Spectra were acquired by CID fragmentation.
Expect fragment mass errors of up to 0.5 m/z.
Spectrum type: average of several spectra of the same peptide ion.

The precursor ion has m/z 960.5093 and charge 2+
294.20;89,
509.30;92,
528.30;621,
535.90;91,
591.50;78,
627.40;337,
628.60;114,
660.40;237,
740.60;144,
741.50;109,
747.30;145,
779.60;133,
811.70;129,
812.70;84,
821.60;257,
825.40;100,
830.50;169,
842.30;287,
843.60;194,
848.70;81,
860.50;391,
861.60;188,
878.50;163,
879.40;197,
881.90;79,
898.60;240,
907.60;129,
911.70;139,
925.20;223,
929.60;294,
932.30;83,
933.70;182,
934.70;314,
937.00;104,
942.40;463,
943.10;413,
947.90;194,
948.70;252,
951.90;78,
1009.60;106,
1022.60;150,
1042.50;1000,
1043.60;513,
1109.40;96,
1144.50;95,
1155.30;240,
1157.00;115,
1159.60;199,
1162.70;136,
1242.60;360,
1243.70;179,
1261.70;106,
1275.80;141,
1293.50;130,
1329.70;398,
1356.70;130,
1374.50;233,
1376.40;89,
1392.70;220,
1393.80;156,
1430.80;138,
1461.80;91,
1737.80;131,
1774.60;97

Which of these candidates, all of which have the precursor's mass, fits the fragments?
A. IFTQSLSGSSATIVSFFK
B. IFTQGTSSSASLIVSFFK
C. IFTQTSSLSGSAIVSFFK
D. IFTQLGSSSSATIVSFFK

It is C, IFTQTSSLSGSAIVSFFK.

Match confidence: 0.99
Assignments: y2 = 294.20, y4 = 528.30, b5 = 591.50, y5 = 627.40, y5+i = 628.60, b6-H2O = 660.40, b7-H2O = 747.30, y16-H2O^2 = 821.60, y16^2 = 830.50, b8-H2O = 860.50, b8-H2O+i = 861.60, b8 = 878.50, y8 = 898.60, b10 = 1022.60, y10 = 1042.50, y10+i = 1043.60, b11 = 1109.40, y12 = 1242.60, y12+i = 1243.70, b13 = 1293.50, y13 = 1329.70, b14 = 1392.70, b14+i = 1393.80, y14 = 1430.80, b15-H2O = 1461.80